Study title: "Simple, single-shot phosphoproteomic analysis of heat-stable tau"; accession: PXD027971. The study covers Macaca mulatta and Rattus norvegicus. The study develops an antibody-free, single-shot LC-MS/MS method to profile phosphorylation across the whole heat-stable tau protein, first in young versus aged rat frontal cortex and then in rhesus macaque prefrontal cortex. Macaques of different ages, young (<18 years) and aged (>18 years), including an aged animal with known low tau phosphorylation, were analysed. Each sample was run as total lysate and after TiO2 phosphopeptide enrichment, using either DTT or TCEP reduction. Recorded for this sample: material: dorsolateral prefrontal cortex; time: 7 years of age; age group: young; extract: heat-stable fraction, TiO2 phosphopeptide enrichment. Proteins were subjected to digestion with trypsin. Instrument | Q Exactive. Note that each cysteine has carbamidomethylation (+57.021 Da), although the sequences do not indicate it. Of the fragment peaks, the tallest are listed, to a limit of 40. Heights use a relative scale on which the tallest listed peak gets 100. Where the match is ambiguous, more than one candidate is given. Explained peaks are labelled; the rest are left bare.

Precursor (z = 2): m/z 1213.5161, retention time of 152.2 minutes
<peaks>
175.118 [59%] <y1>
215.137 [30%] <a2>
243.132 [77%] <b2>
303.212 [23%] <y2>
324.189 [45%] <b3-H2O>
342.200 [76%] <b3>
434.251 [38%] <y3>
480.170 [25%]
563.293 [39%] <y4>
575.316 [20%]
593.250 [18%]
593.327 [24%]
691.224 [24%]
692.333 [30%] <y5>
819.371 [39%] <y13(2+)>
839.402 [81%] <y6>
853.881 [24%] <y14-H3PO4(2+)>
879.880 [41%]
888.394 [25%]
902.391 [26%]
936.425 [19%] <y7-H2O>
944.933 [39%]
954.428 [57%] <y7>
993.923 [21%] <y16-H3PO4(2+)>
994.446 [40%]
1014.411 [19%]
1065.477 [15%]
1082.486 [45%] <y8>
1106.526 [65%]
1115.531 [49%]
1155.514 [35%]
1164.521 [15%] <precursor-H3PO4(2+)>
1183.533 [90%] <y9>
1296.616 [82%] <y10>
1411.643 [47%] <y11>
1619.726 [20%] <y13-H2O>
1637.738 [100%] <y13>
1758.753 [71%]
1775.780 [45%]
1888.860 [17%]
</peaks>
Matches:
  ELVLS[Phospho]S[Phospho]PEDLTQDFEEMKR | 0.99
PTMs: phosphorylation on S5 and phosphorylation on S6; Elemental formula: C97H158N24O42P2S; Intensity explained: 64%; Bonds covered: 14 of 18; Precursor neutral mass: 2425.018 Da